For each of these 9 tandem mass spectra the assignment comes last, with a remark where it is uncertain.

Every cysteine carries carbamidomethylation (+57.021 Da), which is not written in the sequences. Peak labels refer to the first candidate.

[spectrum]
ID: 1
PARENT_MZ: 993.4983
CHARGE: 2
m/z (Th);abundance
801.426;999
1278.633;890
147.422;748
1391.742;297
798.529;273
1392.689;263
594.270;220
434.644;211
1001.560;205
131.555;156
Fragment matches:
y7	801.426
y11	1278.633
y12	1391.742
b5	594.270
Call: VNNEHINYSIPTSNINR via the M+1 peak, tentative
Observed mass: 1984.982 Da (M+1 peak)

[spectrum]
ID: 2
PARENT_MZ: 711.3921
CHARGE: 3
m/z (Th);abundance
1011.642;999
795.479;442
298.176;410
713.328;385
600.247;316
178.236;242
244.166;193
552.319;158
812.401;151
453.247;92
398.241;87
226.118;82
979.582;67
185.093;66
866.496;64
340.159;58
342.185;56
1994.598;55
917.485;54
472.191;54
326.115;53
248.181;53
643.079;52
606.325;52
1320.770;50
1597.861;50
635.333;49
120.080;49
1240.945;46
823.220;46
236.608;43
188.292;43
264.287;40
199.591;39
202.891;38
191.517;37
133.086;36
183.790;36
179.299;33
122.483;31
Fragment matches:
y2	244.166
y7	795.479
y7(2+)	398.241
y8	866.496
y9	979.582
y12	1320.770
b4	472.191
b5	600.247
b6	713.328
b7	812.401
int(PQN)	340.159
int(PML)	342.185
int(PQNL)	453.247
int(PQNLV)	552.319
Call: CSLQ(-nh3)QLVPMLLAPQNLVPK, doubtful; CSLQQ(-nh3)LVPMLLAPQNLVPK, doubtful
Localization is not certain.
Observed mass: 2131.154 Da

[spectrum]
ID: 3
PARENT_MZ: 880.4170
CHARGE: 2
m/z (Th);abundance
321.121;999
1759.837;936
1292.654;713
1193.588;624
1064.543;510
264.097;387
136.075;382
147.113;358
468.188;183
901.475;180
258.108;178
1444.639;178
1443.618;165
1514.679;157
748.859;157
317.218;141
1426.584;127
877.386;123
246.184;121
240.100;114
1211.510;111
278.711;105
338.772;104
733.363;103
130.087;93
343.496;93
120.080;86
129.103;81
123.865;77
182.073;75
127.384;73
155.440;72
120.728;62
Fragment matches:
y1	147.113
y2	246.184
y3	317.218
y8	901.475
y9	1064.543
y10	1193.588
y11	1292.654
y13(2+)	748.859
b2	264.097
b3	321.121
b4	468.188
b12	1443.618
b13	1514.679
y1-H2O	129.103
y1-NH3	130.087
b12-NH3	1426.584
precursor	1759.837
F immonium	120.080
Y immonium	136.075
Call: (carb)-GYGFVEYSRPEDAVK, fairly confident
Modifications: carbamylation on the N-terminus
Observed mass: 1758.819 Da

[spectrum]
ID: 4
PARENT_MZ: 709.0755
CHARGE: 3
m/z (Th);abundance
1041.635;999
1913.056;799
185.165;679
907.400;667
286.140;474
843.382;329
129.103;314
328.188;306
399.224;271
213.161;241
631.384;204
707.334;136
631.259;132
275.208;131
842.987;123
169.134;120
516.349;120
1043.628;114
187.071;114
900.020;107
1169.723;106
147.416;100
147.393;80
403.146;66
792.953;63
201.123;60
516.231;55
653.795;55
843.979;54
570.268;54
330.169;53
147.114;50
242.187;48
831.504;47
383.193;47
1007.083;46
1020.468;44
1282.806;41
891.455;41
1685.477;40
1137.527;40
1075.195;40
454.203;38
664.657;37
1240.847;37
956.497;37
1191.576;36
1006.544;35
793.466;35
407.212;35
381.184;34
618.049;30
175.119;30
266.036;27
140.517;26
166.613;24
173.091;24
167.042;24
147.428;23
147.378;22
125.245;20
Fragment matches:
y1	147.114
y2	275.208
y4	516.349
y5	631.384
y7	831.504
y9	1041.635
y10	1169.723
y11	1282.806
y15(2+)	842.987
y17	1913.056
b2	213.161
b3	328.188
b9	956.497
y1-H2O	129.103
a2	185.165
int(TA)	173.091
int(AD)	187.071
int(TV)	201.123
int(LK)	242.187
int(DLT)	330.169
int(TADD)	403.146
Call: LVDLTADDLKPLTVN(deam)QIKK, confident
Modifications: deamidation on N15
Observed mass: 2124.205 Da

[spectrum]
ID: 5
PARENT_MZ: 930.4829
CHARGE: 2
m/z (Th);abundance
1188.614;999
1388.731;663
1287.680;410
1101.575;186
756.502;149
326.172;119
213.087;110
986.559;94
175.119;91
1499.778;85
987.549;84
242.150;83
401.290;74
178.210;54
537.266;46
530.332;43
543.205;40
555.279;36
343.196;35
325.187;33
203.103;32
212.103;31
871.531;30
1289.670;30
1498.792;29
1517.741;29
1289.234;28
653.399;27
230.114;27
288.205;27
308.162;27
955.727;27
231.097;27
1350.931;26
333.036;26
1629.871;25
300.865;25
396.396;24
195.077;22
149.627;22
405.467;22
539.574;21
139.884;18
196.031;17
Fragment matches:
y1	175.119
y2	288.205
y3	401.290
y4	530.332
y6	756.502
y7	871.531
y8	986.559
y9	1101.575
y10	1188.614
y11	1287.680
y12	1388.731
y14	1629.871
b2	231.097
y13-H2O	1498.792
y13-NH3	1499.778
b2-H2O	213.087
b3-H2O	326.172
b5-H2O	555.279
a2	203.103
int(QT-H2O)	212.103
int(QT)	230.114
int(LQ)	242.150
int(TLQ-H2O)	325.187
int(TLQ)	343.196
Call: ETLQTVSDDDLLELIR, confident
Modifications: none
Observed mass: 1858.951 Da

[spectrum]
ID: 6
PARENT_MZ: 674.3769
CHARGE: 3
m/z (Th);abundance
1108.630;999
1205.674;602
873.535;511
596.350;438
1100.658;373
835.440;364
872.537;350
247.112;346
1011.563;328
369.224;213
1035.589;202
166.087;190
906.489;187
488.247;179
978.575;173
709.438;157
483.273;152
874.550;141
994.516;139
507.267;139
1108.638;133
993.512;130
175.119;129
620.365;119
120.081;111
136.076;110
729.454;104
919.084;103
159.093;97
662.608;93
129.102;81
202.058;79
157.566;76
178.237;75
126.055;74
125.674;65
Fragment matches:
y1	175.119
y3	369.224
y4	483.273
y5	596.350
y6	709.438
y9	978.575
y10	1035.589
Call: QIISSIDEVGPTALLNPPR via the M+1 peak, fairly confident
Modifications: none
Observed mass: 2020.109 Da (M+1 peak)

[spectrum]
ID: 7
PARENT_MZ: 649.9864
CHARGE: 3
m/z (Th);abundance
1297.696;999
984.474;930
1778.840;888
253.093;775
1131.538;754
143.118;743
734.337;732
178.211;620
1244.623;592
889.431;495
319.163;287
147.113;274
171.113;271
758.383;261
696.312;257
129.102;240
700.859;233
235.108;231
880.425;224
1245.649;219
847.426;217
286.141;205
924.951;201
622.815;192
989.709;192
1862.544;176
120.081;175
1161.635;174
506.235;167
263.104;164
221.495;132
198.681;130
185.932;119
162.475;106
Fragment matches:
y1	147.113
y3	319.163
y7	734.337
y8	847.426
y9	984.474
y10	1131.538
y11	1244.623
y11(2+)	622.815
y13(2+)	700.859
y14(2+)	758.383
y16(2+)	889.431
y17(2+)	924.951
b2	171.113
b3	286.141
y1-H2O	129.102
y16-H2O(2+)	880.425
a2	143.118
int(DF-CO)	235.108
int(DF)	263.104
F immonium	120.081
Call: VADFDGVLFHISNVN(deam)GDK, fairly confident; VADFDGVLFHISN(deam)VNGDK, doubtful
Localization is not certain.
Modifications: deamidation on N15
Observed mass: 1946.937 Da

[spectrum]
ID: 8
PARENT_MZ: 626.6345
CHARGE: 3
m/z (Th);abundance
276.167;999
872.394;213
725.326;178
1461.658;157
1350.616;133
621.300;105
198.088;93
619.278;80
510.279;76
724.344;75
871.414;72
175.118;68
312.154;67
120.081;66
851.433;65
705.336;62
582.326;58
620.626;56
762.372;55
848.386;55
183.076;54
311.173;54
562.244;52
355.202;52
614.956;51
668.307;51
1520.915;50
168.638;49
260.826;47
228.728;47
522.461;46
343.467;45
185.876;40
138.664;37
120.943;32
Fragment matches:
y1	175.118
y2	276.167
y6	668.307
y7	725.326
y8	872.394
y10(2+)	562.244
y11(2+)	619.278
y12	1350.616
y13-NH3	1461.658
b2-H2O	198.088
b3-H2O	311.173
b3-NH3	312.154
b8-H2O	851.433
precursor-H2O(3+)	620.626
F immonium	120.081
Call: QSLAQLNNHFGGGYN(deam)TR, confident
Modifications: deamidation on N15
Observed mass: 1876.882 Da

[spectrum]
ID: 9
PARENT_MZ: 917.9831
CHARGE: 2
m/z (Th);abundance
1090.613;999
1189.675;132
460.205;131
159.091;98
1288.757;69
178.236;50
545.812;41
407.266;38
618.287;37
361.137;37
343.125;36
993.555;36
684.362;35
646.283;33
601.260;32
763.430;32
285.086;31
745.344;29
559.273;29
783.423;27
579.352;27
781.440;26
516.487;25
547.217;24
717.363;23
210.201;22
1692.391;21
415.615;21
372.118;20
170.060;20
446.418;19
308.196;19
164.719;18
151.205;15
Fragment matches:
y6	684.362
y7	783.423
y9	993.555
y10	1090.613
y10(2+)	545.812
y11	1189.675
y12	1288.757
b5	547.217
b6	646.283
b7	745.344
b2-NH3	285.086
b3-NH3	372.118
a6	618.287
int(PPI)	308.196
int(N(deam)SSA)	361.137
int(VPPI)	407.266
int(PPIVTA)	579.352
W immonium	159.091
Call: WN(deam)SSAVVPPIVTATTYK, fairly confident
Modifications: deamidation on N2
Observed mass: 1833.952 Da

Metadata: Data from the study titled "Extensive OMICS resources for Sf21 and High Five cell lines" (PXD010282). Species listed for the study: Spodoptera frugiperda and Trichoplusia ni. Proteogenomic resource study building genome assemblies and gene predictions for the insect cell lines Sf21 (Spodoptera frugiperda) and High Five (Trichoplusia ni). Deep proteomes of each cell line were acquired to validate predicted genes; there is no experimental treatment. enzyme=trypsin. These are deconvoluted peaks, so an ion of higher charge, the precursor included, can appear at its 1+ m/z.